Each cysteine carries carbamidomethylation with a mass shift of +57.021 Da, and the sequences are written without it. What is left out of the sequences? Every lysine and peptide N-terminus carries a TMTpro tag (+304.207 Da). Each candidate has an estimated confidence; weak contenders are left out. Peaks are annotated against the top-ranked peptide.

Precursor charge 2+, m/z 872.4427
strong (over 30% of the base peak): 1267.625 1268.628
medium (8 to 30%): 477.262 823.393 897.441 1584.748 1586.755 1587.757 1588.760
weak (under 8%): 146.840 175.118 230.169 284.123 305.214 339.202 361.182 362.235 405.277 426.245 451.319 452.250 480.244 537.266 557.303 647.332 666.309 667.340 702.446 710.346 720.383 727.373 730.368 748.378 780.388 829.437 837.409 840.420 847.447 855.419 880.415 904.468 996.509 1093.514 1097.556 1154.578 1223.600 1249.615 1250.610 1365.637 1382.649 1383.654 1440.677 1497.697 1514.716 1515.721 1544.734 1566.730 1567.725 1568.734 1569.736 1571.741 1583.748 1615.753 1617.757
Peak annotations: y(1) +R = 175.118, y(3) +GE = 361.182, y(5) +PV = 557.303, y(7) +P[+15.9949]G = 727.373, y(8) +P[+15.9949] = 840.420, y(9) +G = 897.441, y(10) +V = 996.509, y(11) +T = 1097.556, y(12) +G = 1154.578, y(13) +P[+15.9949] = 1267.625, y(14) +D = 1382.649, b(1) +G = 362.235, b(2) +D = 477.262, b(4) +P[+15.9949]G = 647.332, b(5) +T = 748.378, b(6) +V = 847.447, b(7) +G = 904.468, y(7)-NH3 = 710.346, y(8)-NH3 = 823.393, y(9)-NH3 = 880.415, y(13)-H2O = 1249.615, y(13)-NH3 = 1250.610, y(14)-NH3 = 1365.637, b(5)-H2O = 730.368, b(6)-H2O = 829.437, a(5) = 720.383, int(GP[+15.9949]P[+15.9949]) = 284.123, int(P[+15.9949]P[+15.9949]GPV) = 480.244, int(P[+15.9949]P[+15.9949]GPVG) = 537.266, cleaved tag = 305.214, y(13) iso1 = 1268.628, y(14) iso1 = 1383.654
Candidate: GDP[+15.9949]GTVGP[+15.9949]P[+15.9949]GPVGER - 0.75
Neutral mass: 1742.871 Da

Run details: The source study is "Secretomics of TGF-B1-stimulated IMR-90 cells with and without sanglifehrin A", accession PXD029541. Sample source (organism): Homo sapiens. The study asks whether the natural product sanglifehrin A, which targets the collagen chaperone cyclophilin B, reduces collagen secretion by activated myofibroblasts. The secreted proteins of TGF-beta1-stimulated IMR-90 lung fibroblasts, with and without sanglifehrin A, were profiled by TMT-labelled quantitative proteomics. Each run holds a fraction of one multiplexed pool. Sample conditions: strain: IMR-90; material: lung fibroblast culture supernatant (secretome); method: TMT multiplexed, Orbitrap Fusion Lumos; extract: tryptic peptides. The enzyme used for digestion was trypsin.